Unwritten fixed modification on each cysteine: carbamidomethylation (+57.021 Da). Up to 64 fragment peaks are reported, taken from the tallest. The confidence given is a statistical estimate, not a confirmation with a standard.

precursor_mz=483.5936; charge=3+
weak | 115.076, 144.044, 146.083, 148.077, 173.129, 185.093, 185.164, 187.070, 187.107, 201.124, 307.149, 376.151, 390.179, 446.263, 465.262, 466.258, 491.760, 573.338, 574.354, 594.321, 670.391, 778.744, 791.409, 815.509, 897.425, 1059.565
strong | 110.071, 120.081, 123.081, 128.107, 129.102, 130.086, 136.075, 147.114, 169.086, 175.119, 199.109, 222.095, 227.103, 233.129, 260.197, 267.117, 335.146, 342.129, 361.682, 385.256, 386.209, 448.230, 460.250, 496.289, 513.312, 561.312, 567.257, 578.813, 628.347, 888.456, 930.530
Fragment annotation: imm. H = 110.071 | imm. Y = 136.075 | y1 = 175.119 | a4 = 307.149 | b4 = 335.146 | int. PYD = 376.151 | y3 = 385.256 | b5 = 448.230 | y4-17 = 496.289 | y4 = 513.312 | b6 = 561.312 | y5 = 628.347 | y6 = 791.409 | y7 = 888.456
First choice: (+26.02)-GGGHILPYDQPLR (prob. 85%)
Mods: an acetaldehyde adduct on the N-terminus
Theoretical neutral mass: 1447.7572 Da
Share of listed intensity explained: 34%
Observed mass: 1447.759 Da

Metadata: enzyme=trypsin. Fragmented using HCD.